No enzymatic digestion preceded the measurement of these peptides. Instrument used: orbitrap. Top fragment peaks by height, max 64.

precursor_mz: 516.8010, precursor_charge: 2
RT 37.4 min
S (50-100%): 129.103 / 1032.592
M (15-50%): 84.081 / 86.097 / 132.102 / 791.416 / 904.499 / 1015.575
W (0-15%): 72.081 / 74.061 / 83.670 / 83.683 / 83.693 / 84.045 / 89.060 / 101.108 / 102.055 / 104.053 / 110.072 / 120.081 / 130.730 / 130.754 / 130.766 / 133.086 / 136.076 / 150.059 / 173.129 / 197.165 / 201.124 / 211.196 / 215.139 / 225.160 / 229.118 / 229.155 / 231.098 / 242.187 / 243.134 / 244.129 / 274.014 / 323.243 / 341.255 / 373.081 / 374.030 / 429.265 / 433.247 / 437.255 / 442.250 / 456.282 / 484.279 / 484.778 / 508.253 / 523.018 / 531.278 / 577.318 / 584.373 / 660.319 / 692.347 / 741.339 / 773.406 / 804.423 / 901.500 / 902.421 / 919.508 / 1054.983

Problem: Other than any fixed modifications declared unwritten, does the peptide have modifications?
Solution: Modifications to report: none.

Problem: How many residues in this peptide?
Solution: Residues: 9.

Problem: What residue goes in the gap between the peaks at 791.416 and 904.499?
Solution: Gap 113.083: leucine or isoleucine (L/I), residue mass 113.084.

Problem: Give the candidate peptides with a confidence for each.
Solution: KLVDKSTEL
Confidence: 99%

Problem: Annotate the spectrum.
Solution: 132.102 y1, 577.318 y5, 692.347 y6, 791.416 y7, 904.499 y8, 242.187 b2, 341.255 b3, 456.282 b4, 584.373 b5, 901.500 b8, 243.134 y2-H2O, 773.406 y7-H2O, 225.160 b2-NH3, 323.243 b3-H2O, 442.250 b8-H2O 2+, 101.108 a1, 1032.592 precursor, 72.081 imm. V, 74.061 imm. T, 84.045 imm. E-H2O, 84.081 imm. K-NH3, 86.097 imm. L/I, 102.055 imm. E

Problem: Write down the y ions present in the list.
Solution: y1, y5, y6, y7 and y8.

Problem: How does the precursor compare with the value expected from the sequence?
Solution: The deviation from the calculated m/z of 516.8004 is +1.1 ppm.

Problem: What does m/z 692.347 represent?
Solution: m/z 692.347, ion y6, the last 6 residues (DKSTEL), charge 1+.

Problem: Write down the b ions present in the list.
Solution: b2, b3, b4, b5 and b8.